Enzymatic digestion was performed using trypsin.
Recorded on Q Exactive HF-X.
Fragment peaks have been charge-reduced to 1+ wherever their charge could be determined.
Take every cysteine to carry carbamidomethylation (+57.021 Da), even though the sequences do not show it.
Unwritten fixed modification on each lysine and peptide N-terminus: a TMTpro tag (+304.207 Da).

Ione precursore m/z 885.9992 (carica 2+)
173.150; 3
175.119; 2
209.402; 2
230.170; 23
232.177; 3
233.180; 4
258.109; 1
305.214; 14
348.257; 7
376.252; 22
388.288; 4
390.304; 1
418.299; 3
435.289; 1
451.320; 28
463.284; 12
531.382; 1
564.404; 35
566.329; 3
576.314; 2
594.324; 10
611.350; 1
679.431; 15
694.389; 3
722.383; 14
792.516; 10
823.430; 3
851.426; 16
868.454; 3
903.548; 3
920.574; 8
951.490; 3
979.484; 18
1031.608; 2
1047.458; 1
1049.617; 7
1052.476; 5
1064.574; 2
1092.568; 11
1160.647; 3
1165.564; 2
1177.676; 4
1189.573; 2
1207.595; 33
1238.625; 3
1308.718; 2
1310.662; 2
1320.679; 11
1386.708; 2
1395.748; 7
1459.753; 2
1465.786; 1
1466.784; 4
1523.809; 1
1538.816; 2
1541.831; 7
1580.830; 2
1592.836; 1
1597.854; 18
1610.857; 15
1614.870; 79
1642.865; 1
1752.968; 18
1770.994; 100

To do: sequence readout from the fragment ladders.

The precursor at m/z 885.9992 with charge 2+ has a neutral mass of 1769.984 Da.

y series, C-terminal end first, starting from the mass of water plus a proton (19.018):
y1 451.320: +432.302 = K(+304.21)
y2 564.404: +113.084 = L/I
y3 679.431: +115.027 = D
y4 792.516: +113.085 = L/I
y5 920.574: +128.058 = Q
y6 1049.617: +129.043 = E
y7 1177.676: +128.059 = Q
y8 1308.718: +131.042 = M
y9 1395.748: +87.030 = S
Step from the final y ion to the whole peptide (MH+): 375.24 = A with the terminal +304.21

For the b series, read from the N-terminus and start from a proton (1.007):
b1 376.252: +375.245 = A with the terminal +304.21
b2 463.284: +87.032 = S
b3 594.324: +131.040 = M
b4 722.383: +128.059 = Q
b5 851.426: +129.043 = E
b6 979.484: +128.058 = Q
b7 1092.568: +113.084 = L/I
b8 1207.595: +115.027 = D
b9 1320.679: +113.084 = L/I
What is left from the last b ion to MH+ less water: 432.30 = K(+304.21)

The assignment is ASMQEQLDLK, and calculation gives its mass as 1769.984 Da. The ladders do not distinguish L from I.

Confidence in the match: very strong, 99%
Peak identities:
451.320  y1
564.404  y2
679.431  y3
792.516  y4
920.574  y5
1049.617  y6
1177.676  y7
1308.718  y8
1395.748  y9
376.252  b1
463.284  b2
594.324  b3
722.383  b4
851.426  b5
979.484  b6
1092.568  b7
1207.595  b8
1320.679  b9
903.548  y5-NH3
1031.608  y6-H2O
1160.647  y7-NH3
576.314  b3-H2O
348.257  a1
435.289  a2
566.329  a3
694.389  a4
823.430  a5
951.490  a6
1064.574  a7
1770.994  parent
258.109  int. QE
305.214  intact tag